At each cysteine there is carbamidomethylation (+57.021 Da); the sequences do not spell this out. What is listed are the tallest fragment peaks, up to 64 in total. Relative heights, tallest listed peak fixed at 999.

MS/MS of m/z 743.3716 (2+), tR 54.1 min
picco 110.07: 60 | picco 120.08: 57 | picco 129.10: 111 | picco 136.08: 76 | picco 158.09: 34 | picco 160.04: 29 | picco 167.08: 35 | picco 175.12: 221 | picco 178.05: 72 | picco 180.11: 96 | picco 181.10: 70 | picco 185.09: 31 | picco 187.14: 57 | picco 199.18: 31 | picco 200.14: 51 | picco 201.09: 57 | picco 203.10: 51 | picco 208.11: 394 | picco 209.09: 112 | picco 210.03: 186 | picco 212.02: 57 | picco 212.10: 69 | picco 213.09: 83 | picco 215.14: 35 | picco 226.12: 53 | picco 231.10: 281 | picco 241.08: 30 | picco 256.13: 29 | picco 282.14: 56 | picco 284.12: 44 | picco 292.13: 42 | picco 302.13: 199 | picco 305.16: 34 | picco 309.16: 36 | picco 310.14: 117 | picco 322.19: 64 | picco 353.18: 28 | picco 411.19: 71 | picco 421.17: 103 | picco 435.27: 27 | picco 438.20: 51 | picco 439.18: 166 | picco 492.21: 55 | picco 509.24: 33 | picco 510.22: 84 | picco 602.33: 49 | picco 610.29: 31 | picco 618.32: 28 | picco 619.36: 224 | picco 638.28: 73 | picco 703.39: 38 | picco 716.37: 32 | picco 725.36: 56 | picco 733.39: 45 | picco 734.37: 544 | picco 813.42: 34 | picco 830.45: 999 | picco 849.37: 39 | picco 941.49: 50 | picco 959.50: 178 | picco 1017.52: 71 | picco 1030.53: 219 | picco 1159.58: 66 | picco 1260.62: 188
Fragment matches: y7 830.45, parent-H2O++ 734.37, b2-H2O 208.11, int. TE 231.10, y5 619.36, y1 175.12, y9 1030.53, int. TEA 302.13, y11 1260.62, y8 959.50, b4-NH3 439.18, b3-NH3 310.14, b2-NH3 209.09, b5-NH3 510.22, int. TE-H2O 213.09, b6-H2O 638.28, int. PN 212.10, y10 1159.58, y2 322.19, immonium F 120.08, int. EA 201.09, b2 226.12, int. TE-CO 203.10, b4-H2O 438.20, y8-H2O 941.49, y5-NH3 602.33, int. TEA-H2O 284.12, b8-H2O 849.37, b3-H2O 309.16, int. PS-H2O 167.08, y1-NH3 158.09, y2-NH3 305.16, y7-NH3 813.42, b5-H2O 509.24, y6-NH3 716.37, int. PS 185.09, y3 435.27
Match: QPTEAEPNPSLFR
Reliability: very strong, 99%
Close rivals: -
Modifications: none; Chemical formula: C65H100N18O22; Calculated monoisotopic mass: 1484.7260 Da; Precursor mass error: +1.8 ppm; Bond coverage: 9 of 12; Observed mass: 1484.729 Da; Residues whose order the peaks leave open: Q1-P2, P7-N8, P9-S10

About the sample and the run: Species: Toxoplasma gondii RH. Experimental condition: strain: RH; material: tachyzoites (purified from human foreskin fibroblasts); treatment: biotin 160 µM; time: 18 h; medium: D10 medium on human foreskin fibroblasts; extract: streptavidin pull-down of biotinylated proteins, on-bead trypsin digest. Proteins were subjected to digestion with trypsin. The instrument in this experiment was Q Exactive.